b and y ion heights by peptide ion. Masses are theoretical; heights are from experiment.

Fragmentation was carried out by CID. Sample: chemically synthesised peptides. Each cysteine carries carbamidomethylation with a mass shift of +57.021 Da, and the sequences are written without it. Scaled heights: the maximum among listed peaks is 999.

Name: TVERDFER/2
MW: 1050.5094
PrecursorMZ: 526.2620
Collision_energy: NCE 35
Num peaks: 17
175.119 308 y(1)
201.123 64 b(2)
304.162 22 y(2)
330.166 11 b(3)
361.683 581 y(5)(2+)
374.685 2 b(6)(2+)
426.204 56 y(6)(2+)
439.206 2 b(7)(2+)
451.230 999 y(3)
475.738 38 y(7)(2+)
486.267 106 b(4)
566.257 157 y(4)
601.294 999 b(5)
722.358 7 y(5)
748.362 87 b(6)
851.401 28 y(6)
877.405 773 b(7)

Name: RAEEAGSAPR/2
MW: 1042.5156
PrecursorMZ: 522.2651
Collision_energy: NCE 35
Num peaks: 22
175.119 176 y(1)
228.146 261 b(2)
244.135 41 y(5)(2+)
272.172 234 y(2)
279.138 63 b(5)(2+)
343.209 55 y(3)
344.175 36 y(7)(2+)
357.188 225 b(3)
386.683 249 b(8)(2+)
408.696 36 y(8)(2+)
435.209 113 b(9)(2+)
444.215 967 y(9)(2+)
486.231 615 b(4)
487.262 98 y(5)
557.268 94 b(5)
558.299 761 y(6)
687.342 307 y(7)
701.321 208 b(7)
772.358 999 b(8)
816.385 265 y(8)
869.411 140 b(9)
887.422 624 y(9)

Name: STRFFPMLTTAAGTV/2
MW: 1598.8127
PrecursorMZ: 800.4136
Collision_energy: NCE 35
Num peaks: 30
276.155 8 y(3)
345.188 16 b(3)
347.193 24 y(4)
418.230 26 y(5)
434.213 4 b(7)(2+)
490.755 4 b(8)(2+)
492.257 21 b(4)
519.277 41 y(6)
541.279 11 b(9)(2+)
591.802 20 b(10)(2+)
620.325 115 y(7)
627.321 61 b(11)(2+)
639.325 261 b(5)
662.840 161 b(12)(2+)
691.350 143 b(13)(2+)
733.409 288 y(8)
736.378 70 b(6)
741.874 999 b(14)(2+)
864.450 24 y(9)
867.418 78 b(7)
961.502 226 y(10)
980.502 203 b(8)
1081.550 108 b(9)
1108.571 31 y(11)
1182.598 71 b(10)
1253.635 149 b(11)
1255.639 17 y(12)
1324.672 88 b(12)
1381.693 51 b(13)
1411.740 3 y(13)

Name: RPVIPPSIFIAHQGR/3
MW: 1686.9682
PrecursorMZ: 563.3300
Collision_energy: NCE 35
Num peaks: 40
175.119 41 y(1)
232.140 99 y(2)
249.133 146 y(4)(2+)
254.161 15 b(2)
282.187 61 b(5)(2+)
284.651 169 y(5)(2+)
330.713 17 b(6)(2+)
341.193 188 y(6)(2+)
353.230 27 b(3)
360.199 298 y(3)
374.229 68 b(7)(2+)
414.727 478 y(7)(2+)
430.771 247 b(8)(2+)
466.314 389 b(4)
471.269 164 y(8)(2+)
497.258 999 y(4)
504.305 620 b(9)(2+)
514.785 98 y(9)(2+)
568.295 470 y(5)
596.366 239 b(11)(2+)
611.838 462 y(11)(2+)
660.419 22 b(6)
664.896 225 b(12)(2+)
668.380 75 y(12)(2+)
681.379 678 y(6)
717.914 16 y(13)(2+)
728.925 125 b(13)(2+)
747.451 368 b(7)
757.436 113 b(14)(2+)
766.441 234 y(14)(2+)
828.448 508 y(7)
860.535 834 b(8)
941.532 79 y(8)
1007.604 415 b(9)
1028.564 33 y(9)
1120.688 65 b(10)
1125.616 13 y(10)
1191.725 97 b(11)
1222.669 35 y(11)
1335.753 2 y(12)

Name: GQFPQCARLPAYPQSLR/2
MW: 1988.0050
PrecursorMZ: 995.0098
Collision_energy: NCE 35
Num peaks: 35
333.156 32 b(3)
375.235 47 y(3)
430.208 13 b(4)
466.253 9 y(8)(2+)
473.222 21 b(8)(2+)
522.795 32 y(9)(2+)
558.267 29 b(5)
600.346 291 y(5)
636.365 65 y(11)(2+)
695.340 65 b(12)(2+)
716.380 50 y(12)(2+)
718.298 44 b(6)
763.410 181 y(6)
780.409 61 y(13)(2+)
789.335 51 b(7)
828.936 283 y(14)(2+)
834.447 74 y(7)
851.412 9 b(15)(2+)
902.470 176 y(15)(2+)
907.954 18 b(16)(2+)
931.500 999 y(8)
945.436 303 b(8)
966.499 262 y(16)(2+)
1044.584 342 y(9)
1058.520 212 b(9)
1155.573 19 b(10)
1226.610 176 b(11)
1271.722 22 y(11)
1389.673 451 b(12)
1486.726 33 b(13)
1559.811 19 y(13)
1614.785 54 b(14)
1656.864 28 y(14)
1701.817 8 b(15)
1814.901 193 b(16)

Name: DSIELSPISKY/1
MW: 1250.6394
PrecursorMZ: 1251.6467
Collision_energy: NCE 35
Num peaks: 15
397.208 76 y(3)
445.193 44 b(4)
510.292 16 y(4)
558.277 45 b(5)
607.345 999 y(5)
645.309 110 b(6)
694.377 351 y(6)
742.362 100 b(7)
807.461 234 y(7)
855.446 163 b(8)
936.504 178 y(8)
942.478 138 b(9)
1049.588 61 y(9)
1070.573 95 b(10)
1136.620 713 y(10)

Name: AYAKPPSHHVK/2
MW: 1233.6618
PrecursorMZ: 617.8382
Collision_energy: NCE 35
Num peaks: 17
235.108 94 b(2)
306.145 36 b(3)
383.240 7 y(3)
434.240 31 b(4)
465.269 149 y(8)(2+)
495.251 144 b(9)(2+)
500.788 79 y(9)(2+)
520.299 53 y(4)
544.785 355 b(10)(2+)
582.320 52 y(10)(2+)
607.331 83 y(5)
704.384 49 y(6)
715.377 40 b(7)
801.437 999 y(7)
852.436 7 b(8)
1000.569 28 y(9)
1088.564 15 b(10)

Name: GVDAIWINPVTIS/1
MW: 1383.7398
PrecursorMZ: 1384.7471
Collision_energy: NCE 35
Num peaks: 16
456.245 12 b(5)
516.303 22 y(5)
630.346 67 y(6)
642.325 41 b(6)
743.430 15 y(7)
755.409 140 b(7)
869.452 141 b(8)
929.509 85 y(8)
966.504 21 b(9)
1042.593 8 y(9)
1065.573 244 b(10)
1113.630 8 y(10)
1166.620 270 b(11)
1228.657 2 y(11)
1279.704 999 b(12)
1327.726 1 y(12)

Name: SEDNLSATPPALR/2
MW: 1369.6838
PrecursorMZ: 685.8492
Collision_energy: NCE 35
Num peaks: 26
217.082 5 b(2)
288.203 18 y(2)
332.109 11 b(3)
359.240 19 y(3)
363.219 1 y(7)(2+)
446.152 22 b(4)
456.293 33 y(4)
463.277 1 y(9)(2+)
520.298 6 y(10)(2+)
553.346 999 y(5)
559.236 225 b(5)
577.812 16 y(11)(2+)
642.333 5 y(12)(2+)
646.268 63 b(6)
654.393 347 y(6)
717.305 75 b(7)
725.430 182 y(7)
812.462 481 y(8)
818.353 328 b(8)
915.405 11 b(9)
925.547 43 y(9)
1012.458 4 b(10)
1039.589 16 y(10)
1083.495 17 b(11)
1154.616 15 y(11)
1196.579 22 b(12)

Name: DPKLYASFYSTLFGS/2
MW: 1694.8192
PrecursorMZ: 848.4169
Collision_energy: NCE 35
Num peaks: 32
310.140 69 y(3)
341.182 27 b(3)
388.203 3 b(7)(2+)
423.224 37 y(4)
454.266 59 b(4)
461.737 3 b(8)(2+)
524.271 32 y(5)
543.269 15 b(9)(2+)
611.304 116 y(6)
617.329 185 b(5)
637.309 22 b(11)(2+)
688.366 300 b(6)
693.851 233 b(12)(2+)
742.377 26 y(13)(2+)
767.385 999 b(13)(2+)
774.367 189 y(7)
775.398 239 b(7)
790.903 173 y(14)(2+)
795.896 306 b(14)(2+)
921.435 95 y(8)
922.467 274 b(8)
1008.467 141 y(9)
1079.504 128 y(10)
1085.530 327 b(9)
1172.562 86 b(10)
1242.568 60 y(11)
1273.610 113 b(11)
1355.652 29 y(12)
1386.694 317 b(12)
1483.747 3 y(13)
1533.762 19 b(13)
1590.784 1 b(14)